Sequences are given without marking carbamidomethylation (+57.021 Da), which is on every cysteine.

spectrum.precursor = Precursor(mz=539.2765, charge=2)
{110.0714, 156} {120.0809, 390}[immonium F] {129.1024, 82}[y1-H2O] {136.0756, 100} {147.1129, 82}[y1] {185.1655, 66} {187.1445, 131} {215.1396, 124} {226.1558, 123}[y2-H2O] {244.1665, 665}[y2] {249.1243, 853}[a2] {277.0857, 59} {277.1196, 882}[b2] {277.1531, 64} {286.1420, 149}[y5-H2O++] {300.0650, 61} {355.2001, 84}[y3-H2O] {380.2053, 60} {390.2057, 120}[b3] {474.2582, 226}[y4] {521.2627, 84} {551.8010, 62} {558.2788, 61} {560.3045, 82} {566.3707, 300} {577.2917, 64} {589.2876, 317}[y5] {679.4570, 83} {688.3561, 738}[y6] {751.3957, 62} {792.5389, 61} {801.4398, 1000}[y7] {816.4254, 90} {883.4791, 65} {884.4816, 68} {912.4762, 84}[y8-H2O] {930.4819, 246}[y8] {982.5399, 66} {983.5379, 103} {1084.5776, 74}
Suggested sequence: FEIVDTEPK (0.99)
Theoretical neutral mass: 1076.5390 Da
Mass error: -0.5 ppm
Share of listed intensity explained: 74%
Bonds covered: 7 of 8
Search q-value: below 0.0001
Protein: N-alpha-acetyltransferase daf-31 (daf-31, O61219)
Position in protein: 128-136
Measured neutral mass: 1076.538 Da

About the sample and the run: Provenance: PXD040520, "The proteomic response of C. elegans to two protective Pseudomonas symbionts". In terms of species, the sample is from Caenorhabditis elegans. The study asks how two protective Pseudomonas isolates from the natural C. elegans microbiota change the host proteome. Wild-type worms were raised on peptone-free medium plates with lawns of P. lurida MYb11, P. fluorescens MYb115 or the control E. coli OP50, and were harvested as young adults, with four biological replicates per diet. Recorded for this sample: material: whole body; genotype: wild type; treatment: Pseudomonas lurida MYb11; time: 12 h post L4 (young adult); medium: peptone-free medium plates. Protease for the digest: trypsin. Mass spectrometer: Orbitrap Fusion Lumos. Fragmentation method: HCD.